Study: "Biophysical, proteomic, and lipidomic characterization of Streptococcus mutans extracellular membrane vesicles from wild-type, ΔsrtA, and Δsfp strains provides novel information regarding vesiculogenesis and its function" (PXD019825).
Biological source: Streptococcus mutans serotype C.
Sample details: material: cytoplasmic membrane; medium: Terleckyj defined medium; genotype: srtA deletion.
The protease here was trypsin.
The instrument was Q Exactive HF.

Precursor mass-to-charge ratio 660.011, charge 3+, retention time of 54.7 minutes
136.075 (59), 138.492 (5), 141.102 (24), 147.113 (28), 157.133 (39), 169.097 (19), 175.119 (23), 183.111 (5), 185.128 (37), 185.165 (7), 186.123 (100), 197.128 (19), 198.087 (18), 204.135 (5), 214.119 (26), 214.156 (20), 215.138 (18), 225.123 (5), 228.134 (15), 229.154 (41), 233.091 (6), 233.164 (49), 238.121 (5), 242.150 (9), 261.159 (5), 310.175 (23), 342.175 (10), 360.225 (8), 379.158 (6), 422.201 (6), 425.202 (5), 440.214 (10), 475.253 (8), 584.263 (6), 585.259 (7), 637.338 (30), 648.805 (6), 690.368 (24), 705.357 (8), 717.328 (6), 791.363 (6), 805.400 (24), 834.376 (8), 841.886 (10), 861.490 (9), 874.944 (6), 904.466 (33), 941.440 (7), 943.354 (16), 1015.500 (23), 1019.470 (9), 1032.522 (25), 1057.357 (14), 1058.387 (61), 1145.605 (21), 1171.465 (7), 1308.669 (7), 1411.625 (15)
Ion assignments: 147.113 = y1, 360.225 = y3, 475.253 = y4, 690.368 = y6, 805.400 = y7, 904.466 = y8, 1032.522 = y9, 1145.605 = y10, 1308.669 = y11, 705.357 = y12^2, 214.119 = b2, 342.175 = b3, 229.154 = y2-NH3, 1015.500 = y9-NH3, 186.123 = a2, 228.134 = int(VQ), 242.150 = int(QI), 379.158 = int(NTY), 136.075 = Imm-Y
Potential peptides:
1) NVQINTYLQVDSKDNVK, probability 99%
Modified residues: none | Monoisotopic mass: 1977.0167 Da | Share of listed intensity explained: 45% | Bonds covered: 12 of 16 | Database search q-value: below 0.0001 | From protein: Cell division protein FtsX (ftsX, A0AAX1K357) | Residues: 57-73 | Protein's organism: Streptococcus mutans | Stretches of unproven order: N1-V2, I4-N5, S12-K13, N15-V16